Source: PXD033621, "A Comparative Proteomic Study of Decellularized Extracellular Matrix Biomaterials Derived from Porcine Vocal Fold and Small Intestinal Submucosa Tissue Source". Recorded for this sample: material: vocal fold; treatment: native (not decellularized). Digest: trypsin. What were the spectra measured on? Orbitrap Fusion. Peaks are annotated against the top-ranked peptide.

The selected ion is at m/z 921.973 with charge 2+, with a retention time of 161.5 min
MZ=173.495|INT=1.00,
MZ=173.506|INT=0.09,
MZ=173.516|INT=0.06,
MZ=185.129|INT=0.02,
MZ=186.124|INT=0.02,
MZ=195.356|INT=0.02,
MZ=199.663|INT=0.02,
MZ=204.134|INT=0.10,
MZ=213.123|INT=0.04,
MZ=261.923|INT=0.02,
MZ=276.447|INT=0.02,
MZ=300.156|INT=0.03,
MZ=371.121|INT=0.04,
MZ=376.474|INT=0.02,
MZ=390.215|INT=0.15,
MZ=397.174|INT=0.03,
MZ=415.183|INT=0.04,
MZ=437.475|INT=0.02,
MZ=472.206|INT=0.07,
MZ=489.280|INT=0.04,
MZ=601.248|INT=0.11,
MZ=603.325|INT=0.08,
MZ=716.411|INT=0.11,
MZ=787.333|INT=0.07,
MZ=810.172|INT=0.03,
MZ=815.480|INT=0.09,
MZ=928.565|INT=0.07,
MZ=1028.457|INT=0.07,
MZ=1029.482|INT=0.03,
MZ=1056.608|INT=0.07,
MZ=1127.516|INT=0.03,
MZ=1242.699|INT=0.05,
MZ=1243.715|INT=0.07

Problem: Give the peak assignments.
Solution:
ion	m/z
a(2)	185.129
y(2)-H2O	186.124
y(2)	204.134
b(2)	213.123
b(3)	300.156
y(3)	390.215
b(4)-H2O	397.174
b(4)	415.183
b(5)	472.206
y(4)	489.280
b(6)	601.248
y(5)	603.325
y(6)	716.411
b(7)	787.333
y(7)	815.480
y(8)	928.565
b(9)	1028.457
y(9)	1056.608
y(10)	1242.699

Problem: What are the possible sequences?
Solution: (ac)-GLSDGEWQLVLNVWGK
Reliability: 0.99

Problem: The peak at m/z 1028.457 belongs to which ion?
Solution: Peak at m/z 1028.457, assigned b(9): the first 9 residues (GLSDGEWQL), charge 1+.

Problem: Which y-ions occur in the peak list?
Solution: y2, y3, y4, y5, y6, y7, y8, y9 and y10.